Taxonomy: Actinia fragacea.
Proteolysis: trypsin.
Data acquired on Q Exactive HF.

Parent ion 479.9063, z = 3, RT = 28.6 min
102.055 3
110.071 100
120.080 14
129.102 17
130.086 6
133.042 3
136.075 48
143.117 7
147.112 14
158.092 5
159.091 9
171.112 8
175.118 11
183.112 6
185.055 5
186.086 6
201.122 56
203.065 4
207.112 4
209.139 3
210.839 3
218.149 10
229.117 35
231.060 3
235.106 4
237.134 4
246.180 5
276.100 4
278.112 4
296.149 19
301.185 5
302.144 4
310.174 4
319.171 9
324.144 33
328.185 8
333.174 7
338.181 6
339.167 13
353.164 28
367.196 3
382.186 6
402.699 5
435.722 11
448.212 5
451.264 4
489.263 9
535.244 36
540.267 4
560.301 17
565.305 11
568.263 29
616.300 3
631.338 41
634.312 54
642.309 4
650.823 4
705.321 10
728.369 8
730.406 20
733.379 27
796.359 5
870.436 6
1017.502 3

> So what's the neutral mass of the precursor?
1436.697 Da = 3 × (m/z − 1.00728).

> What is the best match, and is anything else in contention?
HWPFHVVSESGR
Confidence: 0.99
Could also be: none

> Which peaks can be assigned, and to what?
y1	175.118
y3	319.171
y4	448.212
y5	535.244
y6	634.312
y7	733.379
y7^2	367.196
y8	870.436
y8^2	435.722
y9	1017.502
y11^2	650.823
b2	324.144
b4	568.263
b5	705.321
b5^2	353.164
b6^2	402.699
y1-NH3	158.092
y3-NH3	302.144
y6-H2O	616.300
y11-NH3^2	642.309
a2	296.149
a4	540.267
internal HV-CO	209.139
internal HV	237.134
internal PFH	382.186
Imm-E	102.055
Imm-H	110.071
Imm-F	120.080
Imm-W	159.091

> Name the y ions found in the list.
y1, y3, y4, y5, y6, y7, y8, y9 and y11.